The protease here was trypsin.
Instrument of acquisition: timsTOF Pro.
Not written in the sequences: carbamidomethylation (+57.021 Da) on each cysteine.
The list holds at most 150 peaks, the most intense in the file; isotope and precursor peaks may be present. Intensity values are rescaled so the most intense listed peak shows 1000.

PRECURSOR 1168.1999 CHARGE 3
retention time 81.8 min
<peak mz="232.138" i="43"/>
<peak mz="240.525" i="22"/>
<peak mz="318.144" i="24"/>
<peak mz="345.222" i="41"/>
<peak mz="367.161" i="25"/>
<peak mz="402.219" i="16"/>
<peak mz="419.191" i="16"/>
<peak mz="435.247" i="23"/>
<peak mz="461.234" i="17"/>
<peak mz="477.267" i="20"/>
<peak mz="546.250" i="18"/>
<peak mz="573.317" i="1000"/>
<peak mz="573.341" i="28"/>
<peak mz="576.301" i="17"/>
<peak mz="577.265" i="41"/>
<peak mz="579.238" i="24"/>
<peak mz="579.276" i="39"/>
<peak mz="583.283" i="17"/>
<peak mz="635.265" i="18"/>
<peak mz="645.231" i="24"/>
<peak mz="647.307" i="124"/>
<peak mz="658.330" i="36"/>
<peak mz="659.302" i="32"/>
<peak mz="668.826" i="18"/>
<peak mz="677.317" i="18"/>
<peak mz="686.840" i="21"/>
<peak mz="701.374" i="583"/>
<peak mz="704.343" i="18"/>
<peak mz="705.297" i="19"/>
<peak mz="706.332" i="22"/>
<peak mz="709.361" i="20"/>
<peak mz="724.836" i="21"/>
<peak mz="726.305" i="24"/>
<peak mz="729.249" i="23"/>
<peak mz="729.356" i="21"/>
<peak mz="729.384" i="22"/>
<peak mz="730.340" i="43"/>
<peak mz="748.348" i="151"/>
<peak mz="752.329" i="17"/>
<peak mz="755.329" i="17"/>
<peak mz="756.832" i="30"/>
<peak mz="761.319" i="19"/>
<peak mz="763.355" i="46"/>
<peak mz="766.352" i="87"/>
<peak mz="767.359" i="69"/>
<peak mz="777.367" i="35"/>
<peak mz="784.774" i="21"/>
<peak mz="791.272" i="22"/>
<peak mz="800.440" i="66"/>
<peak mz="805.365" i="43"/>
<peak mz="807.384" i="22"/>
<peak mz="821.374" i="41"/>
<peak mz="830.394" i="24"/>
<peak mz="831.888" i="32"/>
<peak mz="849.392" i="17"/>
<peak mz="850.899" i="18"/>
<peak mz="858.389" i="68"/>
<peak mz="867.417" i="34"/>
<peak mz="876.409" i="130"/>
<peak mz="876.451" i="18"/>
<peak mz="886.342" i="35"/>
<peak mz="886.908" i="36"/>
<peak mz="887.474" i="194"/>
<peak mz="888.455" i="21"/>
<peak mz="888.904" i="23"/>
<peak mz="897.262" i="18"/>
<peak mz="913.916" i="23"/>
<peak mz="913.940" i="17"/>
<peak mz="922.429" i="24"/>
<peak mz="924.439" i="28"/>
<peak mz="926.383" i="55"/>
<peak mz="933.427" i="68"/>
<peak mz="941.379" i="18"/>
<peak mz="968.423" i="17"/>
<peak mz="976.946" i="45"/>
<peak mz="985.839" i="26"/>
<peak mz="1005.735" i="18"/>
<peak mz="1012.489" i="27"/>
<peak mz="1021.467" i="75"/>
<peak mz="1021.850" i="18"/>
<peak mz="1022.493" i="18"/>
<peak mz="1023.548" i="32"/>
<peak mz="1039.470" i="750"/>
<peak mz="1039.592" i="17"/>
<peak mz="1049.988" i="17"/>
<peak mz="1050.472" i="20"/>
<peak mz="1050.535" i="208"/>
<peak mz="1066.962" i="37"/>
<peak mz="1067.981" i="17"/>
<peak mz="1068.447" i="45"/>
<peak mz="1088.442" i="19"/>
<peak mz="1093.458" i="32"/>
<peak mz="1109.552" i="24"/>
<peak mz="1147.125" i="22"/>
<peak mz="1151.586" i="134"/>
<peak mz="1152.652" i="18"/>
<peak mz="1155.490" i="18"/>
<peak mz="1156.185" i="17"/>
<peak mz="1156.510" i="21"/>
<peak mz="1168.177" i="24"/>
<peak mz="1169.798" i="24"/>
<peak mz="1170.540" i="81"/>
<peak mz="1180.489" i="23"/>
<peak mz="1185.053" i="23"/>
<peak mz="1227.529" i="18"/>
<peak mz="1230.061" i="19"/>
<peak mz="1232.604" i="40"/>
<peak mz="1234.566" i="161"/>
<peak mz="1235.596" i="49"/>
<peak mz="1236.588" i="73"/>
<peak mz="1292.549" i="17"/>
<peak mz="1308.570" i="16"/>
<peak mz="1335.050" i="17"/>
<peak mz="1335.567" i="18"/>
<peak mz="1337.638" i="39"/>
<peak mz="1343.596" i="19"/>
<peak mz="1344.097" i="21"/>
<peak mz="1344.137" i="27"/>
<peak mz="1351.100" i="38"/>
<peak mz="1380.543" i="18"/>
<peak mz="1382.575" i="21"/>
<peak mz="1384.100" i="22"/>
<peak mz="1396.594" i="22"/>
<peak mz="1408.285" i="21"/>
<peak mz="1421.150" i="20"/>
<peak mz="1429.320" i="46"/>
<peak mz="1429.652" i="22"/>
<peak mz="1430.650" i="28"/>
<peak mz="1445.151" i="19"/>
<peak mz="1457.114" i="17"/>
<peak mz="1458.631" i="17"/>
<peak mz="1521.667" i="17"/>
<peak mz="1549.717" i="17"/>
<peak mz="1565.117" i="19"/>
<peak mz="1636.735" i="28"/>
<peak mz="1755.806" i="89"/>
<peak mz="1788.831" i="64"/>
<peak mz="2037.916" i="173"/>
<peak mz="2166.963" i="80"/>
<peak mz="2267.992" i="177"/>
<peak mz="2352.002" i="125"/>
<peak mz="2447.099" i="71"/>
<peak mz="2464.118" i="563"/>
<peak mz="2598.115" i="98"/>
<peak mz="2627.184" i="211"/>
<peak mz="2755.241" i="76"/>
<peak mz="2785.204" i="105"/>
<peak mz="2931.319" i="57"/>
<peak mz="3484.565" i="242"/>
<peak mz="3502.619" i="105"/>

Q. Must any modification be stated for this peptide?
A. No, nothing to report.

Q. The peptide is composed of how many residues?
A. 32 amino acid residues.

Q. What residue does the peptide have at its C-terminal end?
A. Arginine [R].

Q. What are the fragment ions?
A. y2+ = 232.14; y3+ = 345.22; y5+ = 573.32; y6+ = 701.37; y7+ = 800.44; y8+ = 887.47; y9+ = 1050.54; y10+ = 1151.59; y10++ = 576.30; y13++ = 766.35; y18+ = 2037.92; y19+ = 2166.96; y20+ = 2267.99; y22+ = 2464.12; y23+ = 2627.18; y25+ = 2755.24; y28++ = 1521.67; b4+ = 461.23; b6+ = 647.31; b7+ = 748.35; b8+ = 805.37; b9+ = 876.41; b10+ = 1039.47; b12+ = 1235.60; b22+ = 2352.00; y14-H2O++ = 821.37; y22-NH3+ = 2447.10; b7-H2O+ = 730.34; b9-H2O+ = 858.39; b10-H2O+ = 1021.47; b24-H2O+ = 2598.12; b26-NH3+ = 2785.20; b12+ M+1 = 1236.59

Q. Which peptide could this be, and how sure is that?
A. FEAIDATGAYPVTESYGAQCGYTYSVQPMLGR
Posterior probability: 0.99

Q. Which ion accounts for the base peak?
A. The ion y5+ gives the peak at m/z 573.317; it corresponds to the last 5 residues (PMLGR), charge 1+.

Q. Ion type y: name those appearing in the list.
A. y2, y3, y5, y6, y7, y8, y9, y10, y13, y18, y19, y20, y22, y23, y25 and y28.